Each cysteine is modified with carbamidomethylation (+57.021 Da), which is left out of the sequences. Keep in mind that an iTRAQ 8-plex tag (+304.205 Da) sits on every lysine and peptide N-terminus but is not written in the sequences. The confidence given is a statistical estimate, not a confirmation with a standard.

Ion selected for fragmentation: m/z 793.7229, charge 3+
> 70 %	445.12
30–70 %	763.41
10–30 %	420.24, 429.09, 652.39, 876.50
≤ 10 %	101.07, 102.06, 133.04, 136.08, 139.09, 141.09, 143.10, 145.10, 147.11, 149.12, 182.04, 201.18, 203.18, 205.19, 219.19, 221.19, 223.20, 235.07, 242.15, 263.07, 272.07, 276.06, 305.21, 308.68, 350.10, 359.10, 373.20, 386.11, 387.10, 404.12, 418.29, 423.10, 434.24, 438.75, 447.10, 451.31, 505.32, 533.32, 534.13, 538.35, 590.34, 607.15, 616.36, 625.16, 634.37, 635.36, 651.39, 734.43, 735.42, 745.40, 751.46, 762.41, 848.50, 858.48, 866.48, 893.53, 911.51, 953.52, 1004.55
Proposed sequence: DLTEIQCDM(+15.99)SDVNSK
Confidence in the match: confident, 99%
Modified residues: oxidation on M9; Monoisotopic mass: 2378.1555 Da; Intensity explained: 48%; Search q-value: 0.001; Source protein: Microtubule-actin cross-linking factor 1 (Macf1, D3ZHV2); Protein positions: 2364-2378; Precursor neutral mass: 2378.147 Da; Order not fixed by the main ion series: C7-M9
Assignments:
- y1 +K, 451.31
- y2 +S, 538.35
- y3 +N, 652.39
- y4 +V, 751.46
- y5 +D, 866.48
- y6 +S, 953.52
- b1 +D, 420.24
- b2 +L, 533.32
- b3 +T, 634.37
- b4 +E, 763.41
- b5 +I, 876.50
- b6 +Q, 1004.55
- y3-NH3, 635.36
- y4-NH3, 734.43
- b3-H2O, 616.36
- b4-H2O, 745.40
- b5-H2O, 858.48
- a2, 505.32
- a4, 735.42
- a5, 848.50
- int M(+15.99)S, 235.07
- int IQ, 242.15
- int DM(+15.99), 263.07
- int CD, 276.06
- int DM(+15.99)S, 350.10
- int QCD, 404.12
- int CDM(+15.99), 423.10
- Q immonium, 101.07
- E immonium, 102.06
- C(cam) immonium, 133.04
- intact tag, 305.21

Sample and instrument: Species of origin: Rattus rattus. Proteins digested, iTRAQ 8-plex labelled, pooled, fractionated by liquid chromatography (fractions each run separately), analysed by LC-MS/MS on LTQ Orbitrap Velos. Sample conditions: material: INS-1E insulinoma cells; strain: INS-1E. Proteins were digested with trypsin. Instrument = LTQ Orbitrap Velos; fragmentation = HCD.